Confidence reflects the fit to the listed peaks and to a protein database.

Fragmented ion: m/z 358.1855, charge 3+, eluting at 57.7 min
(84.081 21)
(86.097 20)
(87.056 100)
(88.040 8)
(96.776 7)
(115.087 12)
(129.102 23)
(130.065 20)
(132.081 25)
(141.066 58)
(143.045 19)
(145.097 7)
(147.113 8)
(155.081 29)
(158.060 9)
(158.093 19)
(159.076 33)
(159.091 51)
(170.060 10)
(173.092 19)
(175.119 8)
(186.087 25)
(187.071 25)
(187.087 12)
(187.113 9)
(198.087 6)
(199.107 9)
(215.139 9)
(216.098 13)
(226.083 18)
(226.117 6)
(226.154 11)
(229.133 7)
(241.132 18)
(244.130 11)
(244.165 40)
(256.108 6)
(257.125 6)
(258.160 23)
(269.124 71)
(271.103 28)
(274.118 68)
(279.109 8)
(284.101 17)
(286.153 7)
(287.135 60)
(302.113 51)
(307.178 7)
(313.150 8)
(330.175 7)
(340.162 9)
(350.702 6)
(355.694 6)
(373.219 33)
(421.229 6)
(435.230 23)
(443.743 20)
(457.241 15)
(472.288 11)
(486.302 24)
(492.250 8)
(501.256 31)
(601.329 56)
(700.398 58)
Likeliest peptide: ADWVDKNPK - 0.99
Molecular formula: C48H73N13O15
Mass error: -0.2 ppm
Explained intensity: 40%
Bond coverage: 7 of 8
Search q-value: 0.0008
Measured neutral mass: 1071.535 Da
Residues the ladder does not order: K6-N7
Ion assignments:
(84.081 21) "imm K-17"
(86.097 20) "?"
(87.056 100) "imm N"
(88.040 8) "imm D"
(96.776 7) "?"
(115.087 12) "?"
(129.102 23) "y1-18"
(130.065 20) "?"
(132.081 25) "?"
(141.066 58) "?"
(143.045 19) "?"
(145.097 7) "?"
(147.113 8) "y1"
(155.081 29) "?"
(158.060 9) "?"
(158.093 19) "?"
(159.076 33) "a2"
(159.091 51) "imm W"
(170.060 10) "?"
(173.092 19) "?"
(175.119 8) "?"
(186.087 25) "?"
(187.071 25) "b2"
(187.087 12) "?"
(187.113 9) "?"
(198.087 6) "?"
(199.107 9) "?"
(215.139 9) "?"
(216.098 13) "?"
(226.083 18) "?"
(226.117 6) "?"
(226.154 11) "y2-18"
(229.133 7) "?"
(241.132 18) "?"
(244.130 11) "?"
(244.165 40) "y2"
(256.108 6) "?"
(257.125 6) "?"
(258.160 23) "?"
(269.124 71) "?"
(271.103 28) "?"
(274.118 68) "?"
(279.109 8) "?"
(284.101 17) "?"
(286.153 7) "?"
(287.135 60) "?"
(302.113 51) "?"
(307.178 7) "?"
(313.150 8) "?"
(330.175 7) "?"
(340.162 9) "?"
(350.702 6) "y6^2+"
(355.694 6) "?"
(373.219 33) "?"
(421.229 6) "?"
(435.230 23) "y7-17^2+"
(443.743 20) "y7^2+"
(457.241 15) "VDKN internal"
(472.288 11) "?"
(486.302 24) "y4"
(492.250 8) "y8-18^2+"
(501.256 31) "y8^2+"
(601.329 56) "y5"
(700.398 58) "y6"

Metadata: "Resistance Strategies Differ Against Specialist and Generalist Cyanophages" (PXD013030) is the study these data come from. Recorded for this sample: organism: Synechococcus; treatment: cyanophage infection. Proteolysis was carried out with trypsin. Recorded with HCD fragmentation (instrument: Q Exactive).